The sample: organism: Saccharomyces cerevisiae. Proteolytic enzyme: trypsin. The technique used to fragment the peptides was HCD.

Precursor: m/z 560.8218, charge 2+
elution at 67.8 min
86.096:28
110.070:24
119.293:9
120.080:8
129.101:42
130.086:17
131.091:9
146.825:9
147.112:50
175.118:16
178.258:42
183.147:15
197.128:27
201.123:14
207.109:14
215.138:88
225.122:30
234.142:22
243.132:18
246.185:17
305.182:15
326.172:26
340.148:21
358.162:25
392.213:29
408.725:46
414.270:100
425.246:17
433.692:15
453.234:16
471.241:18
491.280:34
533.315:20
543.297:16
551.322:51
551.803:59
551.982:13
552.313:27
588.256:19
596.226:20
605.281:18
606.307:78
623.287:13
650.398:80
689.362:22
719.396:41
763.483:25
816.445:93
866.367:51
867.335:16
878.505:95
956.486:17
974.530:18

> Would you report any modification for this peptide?
No.

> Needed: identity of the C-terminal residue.
The residue is lysine (K).

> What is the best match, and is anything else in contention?
ELDIVHPAVK [confident, 99%]

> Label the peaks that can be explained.
147.11: y(1) | 246.19: y(2) | 414.27: y(4) | 551.32: y(5) | 650.40: y(6) | 763.48: y(7) | 878.51: y(8) | 243.13: b(2) | 358.16: b(3) | 471.24: b(4) | 974.53: b(9) | 129.10: y(1)-18 | 130.09: y(1)-17 | 225.12: b(2)-18 | 340.15: b(3)-18 | 453.23: b(4)-18 | 689.36: b(6)-18 | 215.14: a(2) | 552.31: prec-17(2+) | 86.10: immonium L/I | 110.07: immonium H